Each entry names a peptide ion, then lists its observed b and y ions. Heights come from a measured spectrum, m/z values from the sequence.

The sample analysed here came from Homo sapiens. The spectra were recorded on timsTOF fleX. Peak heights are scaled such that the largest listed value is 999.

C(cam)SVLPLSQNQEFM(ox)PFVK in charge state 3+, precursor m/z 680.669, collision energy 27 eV
1041.507:564 (y8)|999.493:354 (b9)|913.449:210 (y7)|885.450:967 (b8)|790.893:306 (y13^2)
784.406:951 (y6)|742.366:999 (y12^2)|670.359:822 (b6)|642.308:790 (y10^2)|637.338:806 (y5)
557.275:758 (b5)|490.302:564 (y4)|460.222:919 (b4)

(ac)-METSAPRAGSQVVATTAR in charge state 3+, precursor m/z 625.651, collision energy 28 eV
1060.575:205 (y11)|943.430:543 (b9)|932.516:234 (y9)|815.399:123 (b16^2)|815.372:999 (b7)
764.875:374 (b15^2)|579.764:532 (b11^2)|530.791:502 (y11^2)|472.219:748 (b9^2)|408.189:619 (b7^2)

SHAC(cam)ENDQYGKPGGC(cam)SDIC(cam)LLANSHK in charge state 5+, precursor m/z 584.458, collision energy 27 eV
942.483:75 (y8)|942.337:313 (b8)|932.355:333 (b17^2)|831.325:313 (b15^2)|814.880:999 (y15^2)
814.278:272 (b7)|782.452:435 (y7)|709.332:632 (y12^2)|699.252:299 (b6)|669.368:320 (y6)
585.800:639 (y10^2)|556.284:720 (y5)|471.745:156 (y8^2)|456.166:251 (b4)|407.643:598 (b7^2)
335.188:646 (y6^2)|284.172:258 (y2)

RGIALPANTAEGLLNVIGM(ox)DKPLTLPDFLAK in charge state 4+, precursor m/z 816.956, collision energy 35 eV
1264.701:194 (b13)|1242.746:296 (y11)|1236.675:342 (y23^2)|1151.617:194 (b12)|1150.632:999 (y21^2)
1114.651:83 (y10)|1094.595:398 (b11)|1086.111:481 (y20^2)|1076.083:426 (b21^2)|1057.600:601 (y19^2)
1017.598:647 (y9)|1001.058:564 (y18^2)|965.553:324 (b10)|944.516:472 (y17^2)|904.514:472 (y8)
894.516:305 (b9)|887.495:684 (y16^2)|881.005:481 (b18^2)|837.960:805 (y15^2)|795.952:185 (b16^2)
793.468:453 (b8)|781.418:222 (y14^2)|746.418:453 (b15^2)|690.382:759 (y6)|689.396:490 (b14^2)
679.425:416 (b7)|632.854:601 (b13^2)|576.312:851 (b12^2)|547.801:342 (b11^2)|511.335:601 (b5)
478.302:361 (y4)|447.761:444 (b9^2)|402.237:721 (y7^2)|331.234:166 (y3)|327.214:231 (b3)

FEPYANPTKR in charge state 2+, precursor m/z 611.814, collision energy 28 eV
1075.553:457 (y9)|946.510:863 (y8)|849.458:711 (y7)|686.394:965 (y6)|615.357:525 (y5)
608.271:440 (b5)|501.314:999 (y4)

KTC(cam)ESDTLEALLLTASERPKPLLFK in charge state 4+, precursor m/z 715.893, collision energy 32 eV
1361.662:146 (b12)|1248.578:41 (b11)|1214.726:83 (y10)|1135.494:229 (b10)|1064.456:86 (b9)
1020.117:195 (y18^2)|998.651:188 (y8)|963.575:41 (y17^2)|935.414:165 (b8)|899.053:323 (y16^2)
863.535:289 (y15^2)|842.550:34 (y7)|822.330:394 (b7)|806.993:319 (y14^2)|750.451:999 (y13^2)
745.497:139 (y6)|737.877:207 (b13^2)|721.282:165 (b6)|693.909:623 (y12^2)|681.334:417 (b12^2)
643.385:582 (y11^2)|624.792:229 (b11^2)|617.402:173 (y5)|607.866:244 (y10^2)|606.255:150 (b5)
568.250:252 (b10^2)|532.732:304 (b9^2)|519.223:101 (b4)|411.669:34 (b7^2)|294.181:165 (y2)

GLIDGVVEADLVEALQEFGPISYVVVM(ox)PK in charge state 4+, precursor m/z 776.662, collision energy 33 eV
1494.805:149 (b15)|1381.721:149 (b14)|1352.728:170 (y12)|1310.684:165 (b13)|1205.660:57 (y11)
1181.641:288 (b12)|1148.638:433 (y10)|1082.573:494 (b11)|1051.586:237 (y9)|1011.534:67 (y18^2)
969.489:402 (b10)|962.000:427 (y17^2)|938.502:402 (y8)|897.479:340 (y16^2)|861.960:309 (y15^2)
854.462:201 (b9)|851.470:330 (y7)|805.418:422 (y14^2)|783.425:649 (b8)|741.389:639 (y13^2)
688.406:433 (y6)|676.868:397 (y12^2)|654.382:340 (b7)|603.334:438 (y11^2)|589.338:999 (y5)
574.823:180 (y10^2)|555.314:453 (b6)|526.296:335 (y9^2)|490.269:165 (y4)|469.754:165 (y8^2)
456.245:252 (b5)|399.224:196 (b4)|391.201:525 (y3)|284.197:438 (b3)